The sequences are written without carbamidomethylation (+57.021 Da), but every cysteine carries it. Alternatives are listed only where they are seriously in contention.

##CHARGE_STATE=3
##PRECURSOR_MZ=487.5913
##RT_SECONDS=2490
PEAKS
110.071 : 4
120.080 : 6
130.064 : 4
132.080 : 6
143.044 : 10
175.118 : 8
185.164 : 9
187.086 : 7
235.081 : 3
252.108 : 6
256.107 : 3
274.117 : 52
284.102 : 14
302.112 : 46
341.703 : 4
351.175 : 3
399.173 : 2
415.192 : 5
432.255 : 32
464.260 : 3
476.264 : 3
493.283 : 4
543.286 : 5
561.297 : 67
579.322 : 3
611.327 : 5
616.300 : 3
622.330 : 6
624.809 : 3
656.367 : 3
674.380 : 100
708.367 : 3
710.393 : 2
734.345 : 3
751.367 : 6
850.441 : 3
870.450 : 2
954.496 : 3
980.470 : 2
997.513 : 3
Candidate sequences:
* LVNHFVEEFK(+43.01)R (likely)
Neutral mass: 1459.752 Da
Peak assignments: 110.071: imm H | 120.080: imm F | 175.118: y(1) | 185.164: a(2) | 464.260: b(4) | 476.264: y(3)-17 | 493.283: y(3) | 611.327: b(5) | 616.300: y(9)-17^2 | 622.330: y(4) | 624.809: y(9)^2 | 710.393: b(6) | 734.345: y(5)-17 | 751.367: y(5) | 850.441: y(6) | 980.470: y(7)-17 | 997.513: y(7)

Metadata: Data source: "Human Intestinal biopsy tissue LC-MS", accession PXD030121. The sample under study is from Homo sapiens. Experimental condition: material: colon biopsy tissue; clinical group: severe ulcerative colitis; treatment: none (no infliximab history). Protein digestion was performed with trypsin. Tandem mass spectra were obtained on Orbitrap Exploris 480 by means of HCD fragmentation.